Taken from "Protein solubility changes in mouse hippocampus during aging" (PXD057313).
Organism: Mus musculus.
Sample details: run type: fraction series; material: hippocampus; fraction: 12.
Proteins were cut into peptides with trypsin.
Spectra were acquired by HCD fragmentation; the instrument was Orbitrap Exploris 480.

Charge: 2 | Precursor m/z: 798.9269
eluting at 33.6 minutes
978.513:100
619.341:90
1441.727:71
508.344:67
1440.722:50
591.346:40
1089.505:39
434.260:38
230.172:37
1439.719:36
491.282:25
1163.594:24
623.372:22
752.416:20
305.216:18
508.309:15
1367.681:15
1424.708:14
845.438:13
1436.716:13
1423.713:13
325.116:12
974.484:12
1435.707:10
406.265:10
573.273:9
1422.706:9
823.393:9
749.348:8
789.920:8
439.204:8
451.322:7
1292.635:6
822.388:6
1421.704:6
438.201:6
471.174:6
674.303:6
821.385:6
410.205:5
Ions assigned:
451.322,y(1) +K[TMTpro]
508.344,y(2) +G
623.372,y(3) +D
752.416,y(4) +E
978.513,y(6) +PE
1163.594,y(8) +GQ
434.260,b(1) +[TMTpro]-E
491.282,b(2) +G
619.341,b(3) +Q
845.438,b(5) +PE
974.484,b(6) +E
1089.505,b(7) +D
406.265,a(1)
591.346,a(3)
789.920,prec-H2O²⁺
471.174,int. PEED
305.216,cleaved tag
Best candidate: [TMTpro]-EGQPEEDGK[TMTpro] 99%
PTMs: a TMTpro tag on the N-terminus and a TMTpro tag on K9
Calculated mass: 1595.8288 Da
Explained intensity: 59%
Backbone bonds with an ion: 7 of 8
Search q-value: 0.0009